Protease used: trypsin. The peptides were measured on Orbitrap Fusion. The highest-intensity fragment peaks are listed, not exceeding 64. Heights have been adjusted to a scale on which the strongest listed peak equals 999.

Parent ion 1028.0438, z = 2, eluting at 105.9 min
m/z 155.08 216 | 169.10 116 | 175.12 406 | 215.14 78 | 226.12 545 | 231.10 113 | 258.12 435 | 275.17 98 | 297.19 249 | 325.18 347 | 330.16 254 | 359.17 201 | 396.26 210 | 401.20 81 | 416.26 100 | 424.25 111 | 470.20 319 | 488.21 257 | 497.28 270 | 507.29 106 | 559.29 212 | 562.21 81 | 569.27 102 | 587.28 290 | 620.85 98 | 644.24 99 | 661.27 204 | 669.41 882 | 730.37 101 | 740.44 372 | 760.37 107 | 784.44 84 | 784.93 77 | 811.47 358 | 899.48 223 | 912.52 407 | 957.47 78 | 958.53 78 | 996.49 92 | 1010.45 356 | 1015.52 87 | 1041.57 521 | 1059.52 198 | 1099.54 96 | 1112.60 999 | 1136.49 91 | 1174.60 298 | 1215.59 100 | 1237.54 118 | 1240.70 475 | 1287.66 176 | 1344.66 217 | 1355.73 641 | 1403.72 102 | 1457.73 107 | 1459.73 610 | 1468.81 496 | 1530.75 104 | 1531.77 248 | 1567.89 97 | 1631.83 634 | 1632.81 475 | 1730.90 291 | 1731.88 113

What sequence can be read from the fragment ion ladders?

For the precursor at m/z 1028.0438 in charge state 2+, the neutral mass is 2054.073 Da.

The y ions, taken from the C-terminus, build up from water plus a proton (19.018):
y1 175.12: +156.10 = R
y 416.26: +241.14 = a gap that may be L/I + Q (this step gives no order)
y 669.41: +253.15 = a gap that may be P + R (this step gives no order)
y 740.44: +71.03 = A
y 811.47: +71.03 = A
y 912.52: +101.05 = T
y 1041.57: +129.05 = E
y 1112.60: +71.03 = A
y 1240.70: +128.10 = K
y 1355.73: +115.03 = D
y 1468.81: +113.08 = L/I
y 1567.89: +99.08 = V
Interval from the last y ion to the full peptide (MH+): 487.19 = a gap (residues unknown)

b-ion series, N-terminus onward, starting at 1.007 (a proton):
b2 258.12: +257.11 = a gap that may be A + W, or E + Q (this step gives no order)
b3 359.17: +101.05 = T
b4 488.21: +129.04 = E
b5 587.28: +99.07 = V

Reading, N- to C-terminus: [257.11 Da]TEVLDKAETAA[253.15 Da][241.14 Da]R (unresolved stretches are given as masses). Read L as L or I.

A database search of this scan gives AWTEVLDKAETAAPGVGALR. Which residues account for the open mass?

257.11: AW, 257.116 by calculation
253.15: PGV, 253.143 by calculation
241.14: GAL, 241.143 by calculation
The peptide's calculated mass is 2054.080 Da.

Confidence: confident
Peak annotations:
int PG	155.08
int AP	169.10
y1	175.12
int APG	226.12
int TE	231.10
b2	258.12
int APGV	325.18
int TEV	330.16
b3	359.17
y4	416.26
b4-H2O	470.20
b4	488.21
a5	559.29
b5-H2O	569.27
b5	587.28
y13^2+	620.85
y7	669.41
y8	740.44
y16^2+	784.44
y9	811.47
y18^2+	899.48
y10	912.52
y11	1041.57
y12	1112.60
y13	1240.70
y14	1355.73
y15	1468.81
y16	1567.89